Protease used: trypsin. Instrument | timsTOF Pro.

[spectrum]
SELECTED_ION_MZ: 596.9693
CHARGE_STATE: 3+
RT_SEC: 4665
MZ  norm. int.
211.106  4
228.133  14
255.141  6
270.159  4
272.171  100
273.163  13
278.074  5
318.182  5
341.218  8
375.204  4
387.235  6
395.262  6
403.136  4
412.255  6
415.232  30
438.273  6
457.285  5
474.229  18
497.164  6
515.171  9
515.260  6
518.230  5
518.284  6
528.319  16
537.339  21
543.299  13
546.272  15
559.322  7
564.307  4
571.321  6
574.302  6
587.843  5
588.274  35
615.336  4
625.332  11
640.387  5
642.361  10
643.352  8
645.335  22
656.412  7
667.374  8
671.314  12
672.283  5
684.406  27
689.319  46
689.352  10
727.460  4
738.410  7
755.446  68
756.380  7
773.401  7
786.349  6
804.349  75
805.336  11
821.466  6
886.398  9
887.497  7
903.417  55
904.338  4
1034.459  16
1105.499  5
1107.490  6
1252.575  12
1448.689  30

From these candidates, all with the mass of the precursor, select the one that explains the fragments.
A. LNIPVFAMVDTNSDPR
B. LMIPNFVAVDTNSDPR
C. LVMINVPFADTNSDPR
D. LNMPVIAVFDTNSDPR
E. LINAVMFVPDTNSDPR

A. Ion matches (b and y): 16 for A, 6 for B, 7 for C, 6 for D and 9 for E.

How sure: 0.99
Annotation: 272.17 is y2+, 804.35 is y7+, 755.45 is b7+, 903.42 is y8+, 689.32 is y6+, 588.27 is y5+, 1448.69 is y13+, 415.23 is int(PVFA), 684.41 is b6+, 537.34 is b5+, 474.23 is y4+, 1034.46 is y9+, 546.27 is int(PVFAM), 228.13 is b2+, 1252.58 is y11+, 671.31 is y6-H2O+, 886.40 is y8-NH3+, 667.37 is b6-NH3+, 341.22 is b3+, 656.41 is a6+, 738.41 is b7-NH3+, 786.35 is y7-H2O+, 255.14 is y2-NH3+, 438.27 is b4+, 672.28 is y6-NH3+, 1105.50 is y10+, 318.18 is int(VFA), 211.11 is b2-NH3+